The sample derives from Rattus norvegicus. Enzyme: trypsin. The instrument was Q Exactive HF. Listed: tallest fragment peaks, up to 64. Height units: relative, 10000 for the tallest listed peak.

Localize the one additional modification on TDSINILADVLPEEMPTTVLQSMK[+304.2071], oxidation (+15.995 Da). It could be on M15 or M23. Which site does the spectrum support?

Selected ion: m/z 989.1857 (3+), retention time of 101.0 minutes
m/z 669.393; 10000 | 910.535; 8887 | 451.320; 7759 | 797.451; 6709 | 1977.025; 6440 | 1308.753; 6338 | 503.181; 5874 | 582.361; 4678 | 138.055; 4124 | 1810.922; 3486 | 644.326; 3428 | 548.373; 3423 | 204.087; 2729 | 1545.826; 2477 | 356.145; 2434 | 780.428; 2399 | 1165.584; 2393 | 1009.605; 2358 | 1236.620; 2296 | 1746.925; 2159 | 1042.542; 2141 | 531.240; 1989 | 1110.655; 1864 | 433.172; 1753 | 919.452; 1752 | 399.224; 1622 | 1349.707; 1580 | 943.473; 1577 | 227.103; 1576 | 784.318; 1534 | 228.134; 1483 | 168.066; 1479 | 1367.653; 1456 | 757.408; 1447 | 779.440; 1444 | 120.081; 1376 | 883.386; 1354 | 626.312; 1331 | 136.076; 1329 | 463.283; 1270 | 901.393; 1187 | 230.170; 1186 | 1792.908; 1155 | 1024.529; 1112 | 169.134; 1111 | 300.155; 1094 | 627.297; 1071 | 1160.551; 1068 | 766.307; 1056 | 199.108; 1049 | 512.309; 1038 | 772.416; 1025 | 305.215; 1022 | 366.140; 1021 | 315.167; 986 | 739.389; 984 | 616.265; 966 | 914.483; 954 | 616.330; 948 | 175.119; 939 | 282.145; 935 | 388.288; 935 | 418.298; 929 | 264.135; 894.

The fragment evidence, y3 at 669.393, y4 at 797.451 and y5 at 910.535, agrees with M15 but not with M23. It sits on M15: TDSINILADVLPEEM[+15.9949]PTTVLQSMK[+304.2071].

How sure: fairly high, 85%
Next best: TDSINILADVLP[+15.9949]EEMPTTVLQSMK[+304.2071] (very low, 15%)
Assignments (first sequence): 669.393: y3, 910.535: y5, 451.320: y1, 797.451: y4, 1308.753: y9, 503.181: internal PEEM[+15.9949], 582.361: y2, 1810.922: y13, 644.326: b6, 356.145: internal PEE, 780.428: y4-NH3, 1009.605: y6, 1746.925: y13-CH4SO, 1042.542: b10, 531.240: b5, 1110.655: y7, 399.224: internal LADV, 943.473: b9, 227.103: internal PE, 228.134: internal IN, 757.408: b7, 779.440: y4-H2O, 626.312: b6-H2O, 1792.908: y13-H2O, 1024.529: b10-H2O, 300.155: internal LAD, 627.297: b6-NH3, 199.108: internal PT, 512.309: internal PTTVL, 305.215: cleaved tag, 315.167: internal SIN, 616.330: a6